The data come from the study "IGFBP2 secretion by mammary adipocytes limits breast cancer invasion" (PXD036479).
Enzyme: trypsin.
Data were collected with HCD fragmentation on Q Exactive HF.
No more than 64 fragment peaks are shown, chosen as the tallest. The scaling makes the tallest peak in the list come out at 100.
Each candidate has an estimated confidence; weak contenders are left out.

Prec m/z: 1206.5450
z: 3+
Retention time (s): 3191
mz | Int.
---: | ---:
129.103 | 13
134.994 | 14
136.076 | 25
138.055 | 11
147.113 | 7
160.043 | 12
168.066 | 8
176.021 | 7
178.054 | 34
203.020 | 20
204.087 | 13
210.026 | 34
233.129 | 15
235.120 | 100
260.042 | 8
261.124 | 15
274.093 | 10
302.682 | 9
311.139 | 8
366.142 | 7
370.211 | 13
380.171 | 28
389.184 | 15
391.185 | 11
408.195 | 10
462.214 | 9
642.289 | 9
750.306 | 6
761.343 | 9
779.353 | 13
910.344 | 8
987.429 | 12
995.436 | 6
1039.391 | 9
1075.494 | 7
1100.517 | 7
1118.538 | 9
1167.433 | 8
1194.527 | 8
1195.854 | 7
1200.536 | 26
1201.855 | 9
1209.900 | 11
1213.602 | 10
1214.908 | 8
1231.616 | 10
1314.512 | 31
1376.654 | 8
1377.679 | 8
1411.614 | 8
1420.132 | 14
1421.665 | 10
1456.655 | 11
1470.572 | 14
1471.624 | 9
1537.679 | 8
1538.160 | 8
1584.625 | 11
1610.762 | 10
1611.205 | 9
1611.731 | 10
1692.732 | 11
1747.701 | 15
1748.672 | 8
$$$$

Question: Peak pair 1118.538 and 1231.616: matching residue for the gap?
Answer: Here the gap is 113.078, a match for leucine or isoleucine (L/I) with its residue mass of 113.084.

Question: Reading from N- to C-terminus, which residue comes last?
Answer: Lysine, symbol K.

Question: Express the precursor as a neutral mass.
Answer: Multiplying (m/z − 1.00728) by 3 gives a neutral mass of 3616.613 Da.

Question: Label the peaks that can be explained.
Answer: y(1)-H2O at 129.103; immonium Y at 136.076; y(1) at 147.113; int. PY-CO at 233.129; b(2) at 235.120; int. PY at 261.124; int. YF at 311.139; b(3)-H2O at 380.171; y(3) at 391.185; int. PYF at 408.195; y(4) at 462.214; y(6) at 750.306; b(6)-H2O at 761.343; b(6) at 779.353; y(7) at 910.344; b(8)-H2O at 987.429; y(16)++ at 995.436; y(8) at 1039.391; b(9)-H2O at 1100.517; b(9) at 1118.538; y(9) at 1167.433; p-H2O+++ at 1200.536; b(10)-H2O at 1213.602; b(10) at 1231.616; y(10) at 1314.512; b(11)-H2O at 1376.654; y(23)-NH3++ at 1411.614; y(23)++ at 1420.132; y(12) at 1470.572; y(13) at 1584.625; b(13)-H2O at 1610.762; y(14) at 1747.701

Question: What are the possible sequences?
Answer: HPYFYAPELLYYANKYNGVFQEC(cam)C(cam)QAEDK
Probability: 99%
Could also be: none found

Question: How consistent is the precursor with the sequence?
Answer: Referenced to the computed m/z of 1206.5429, the error is +1.8 ppm.

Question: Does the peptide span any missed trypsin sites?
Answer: Missed sites: 1, after K15.

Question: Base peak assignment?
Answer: Assignment for m/z 235.120: b(2), i.e. the first 2 residues (HP), charge 1+.